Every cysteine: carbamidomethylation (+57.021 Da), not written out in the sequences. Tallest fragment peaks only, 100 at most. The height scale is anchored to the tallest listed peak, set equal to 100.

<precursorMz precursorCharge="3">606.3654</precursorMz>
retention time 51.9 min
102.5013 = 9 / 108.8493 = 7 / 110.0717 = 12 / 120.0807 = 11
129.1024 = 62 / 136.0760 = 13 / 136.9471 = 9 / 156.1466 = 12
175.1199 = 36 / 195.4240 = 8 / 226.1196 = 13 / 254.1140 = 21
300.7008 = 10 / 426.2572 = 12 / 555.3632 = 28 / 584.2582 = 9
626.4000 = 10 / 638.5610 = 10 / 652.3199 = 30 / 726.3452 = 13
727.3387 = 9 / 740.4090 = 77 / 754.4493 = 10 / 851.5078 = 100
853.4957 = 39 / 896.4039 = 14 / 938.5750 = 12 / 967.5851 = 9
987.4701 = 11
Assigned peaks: 175.1199 = y(1) +R, 555.3632 = y(5), 626.4000 = y(6) +A, 754.4493 = y(7) +Q, 851.5078 = y(8) +P, 426.2572 = y(8)++, 740.4090 = b(7), 853.4957 = b(8) +I, 226.1196 = internal-PQ
Proposed peptide: ARALAQEILPQAPIAVR (confidence 90%)
Mods: none
Molecular formula: C81H141N25O22
Monoisotopic mass: 1816.0683 Da
Cleavages seen: 7 of 16
Source protein: Enoyl-CoA hydratase domain-containing protein 2, mitochondrial (ECHDC2, Q86YB7)
Precursor neutral mass: 1816.074 Da

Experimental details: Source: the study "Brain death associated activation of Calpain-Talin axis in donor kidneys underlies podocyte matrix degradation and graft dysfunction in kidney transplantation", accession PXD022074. Species of origin: Homo sapiens. The sample: run type: fraction series; material: kidney cortex biopsy, pooled; fraction: gel slice 18. Enzyme: trypsin. The instrument was Q Exactive HF.